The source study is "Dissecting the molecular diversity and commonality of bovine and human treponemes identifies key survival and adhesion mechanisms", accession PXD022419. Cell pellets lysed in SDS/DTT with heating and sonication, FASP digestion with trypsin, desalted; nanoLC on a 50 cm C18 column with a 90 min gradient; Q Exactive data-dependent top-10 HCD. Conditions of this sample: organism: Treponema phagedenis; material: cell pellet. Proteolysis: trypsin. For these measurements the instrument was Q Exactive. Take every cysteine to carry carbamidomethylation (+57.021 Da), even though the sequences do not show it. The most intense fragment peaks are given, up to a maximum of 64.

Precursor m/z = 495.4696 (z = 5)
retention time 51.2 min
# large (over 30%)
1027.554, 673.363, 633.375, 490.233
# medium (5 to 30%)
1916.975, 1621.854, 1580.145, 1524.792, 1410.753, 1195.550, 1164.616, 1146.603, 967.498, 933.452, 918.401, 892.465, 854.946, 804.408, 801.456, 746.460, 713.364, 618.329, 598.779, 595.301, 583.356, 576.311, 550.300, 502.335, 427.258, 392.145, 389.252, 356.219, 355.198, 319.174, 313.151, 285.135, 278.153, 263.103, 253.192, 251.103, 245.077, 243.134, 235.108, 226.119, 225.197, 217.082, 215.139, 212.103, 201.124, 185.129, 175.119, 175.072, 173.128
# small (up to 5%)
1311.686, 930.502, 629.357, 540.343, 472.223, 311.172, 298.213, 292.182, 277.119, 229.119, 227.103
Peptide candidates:
- AILELPQSPNVFHPEKPSAVGSR - confident
PTMs: none
Theoretical neutral mass: 2472.3125 Da
Error: -0.4 ppm
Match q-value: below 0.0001
Observed mass: 2472.312 Da
Order not shown by the fragments: A1-I2, P6-Q7, S18-V20, G21-S22
Peak annotations: 175.12 is y1; 185.13 is b2; 212.10 is int. PN; 215.14 is int. LE-CO; 226.12 is int. PQ; 227.10 is int. PE; 243.13 is int. LE; 285.14 is int. FH; 298.21 is b3; 311.17 is int. PNV; 313.15 is int. PQS; 319.17 is y3; 355.20 is int. PEK; 356.22 is int. ILE; 427.26 is b4; 540.34 is b5; 576.31 is y6; 595.30 is int. PNVFH; 673.36 is y7; 801.46 is y8; 854.95 is y16++; 892.47 is b16-NH3++; 930.50 is y9; 967.50 is y18++; 1027.55 is y10; 1146.60 is y11-H2O; 1164.62 is y11; 1311.69 is y12; 1410.75 is y13; 1524.79 is y14; 1621.85 is y15; 1916.98 is y18-NH3
Likely also present: SSIDFEWKPDMK [z=3] - 175.07 is b2; 278.15 is y2; 490.23 is y4; 618.33 is y5; 804.41 is y6; 933.45 is y7; 1195.55 is y9